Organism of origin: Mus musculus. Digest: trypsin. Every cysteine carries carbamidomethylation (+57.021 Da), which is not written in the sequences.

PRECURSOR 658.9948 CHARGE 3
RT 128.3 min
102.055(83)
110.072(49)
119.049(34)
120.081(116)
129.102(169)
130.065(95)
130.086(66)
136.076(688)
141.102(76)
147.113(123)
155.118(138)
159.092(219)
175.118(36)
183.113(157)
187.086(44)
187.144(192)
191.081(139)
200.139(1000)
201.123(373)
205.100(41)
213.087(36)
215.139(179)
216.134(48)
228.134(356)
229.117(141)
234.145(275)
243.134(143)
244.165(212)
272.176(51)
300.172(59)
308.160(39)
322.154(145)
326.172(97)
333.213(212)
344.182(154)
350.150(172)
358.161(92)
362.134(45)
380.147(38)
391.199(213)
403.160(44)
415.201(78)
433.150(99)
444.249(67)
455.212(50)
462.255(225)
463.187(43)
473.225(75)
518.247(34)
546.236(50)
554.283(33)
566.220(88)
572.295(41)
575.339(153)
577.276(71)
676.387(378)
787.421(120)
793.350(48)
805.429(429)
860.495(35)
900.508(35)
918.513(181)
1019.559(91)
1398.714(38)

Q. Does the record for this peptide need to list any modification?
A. Negative.

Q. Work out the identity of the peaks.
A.
147.113  y1+ +K
234.145  y2+ +S
333.213  y3+ +V
462.255  y4+ +E
575.339  y5+ +I
676.387  y6+ +T
805.429  y7+ +E
918.513  y8+ +L
1019.559  y9+ +T
228.134  b2+ +NI
391.199  b3+ +Y
577.276  b4+ +W
793.350  b6+ +TD
129.102  y1-H2O+
130.086  y1-NH3+
216.134  y2-H2O+
444.249  y4-H2O+
787.421  y7-H2O+
900.508  y8-H2O+
200.139  a2+
187.144  int(TL-CO)
201.123  int(EV-CO)
215.139  int(TL)
229.117  int(EV)
243.134  int(LE)
322.154  int(YW-CO)
326.172  int(TLE-H2O)
344.182  int(TLE)
350.150  int(YW)
362.134  int(TDY-H2O)
380.147  int(TDY)
403.160  int(WTD)
473.225  int(ETIE)
566.220  int(YWTD)
102.055  imm E
136.076  imm Y
159.092  imm W

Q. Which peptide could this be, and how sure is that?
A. NIYWTDYTLETIEVSK
Match confidence: 0.99

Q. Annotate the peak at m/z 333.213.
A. m/z 333.213 = y3+; the last 3 residues (VSK), charge 1+.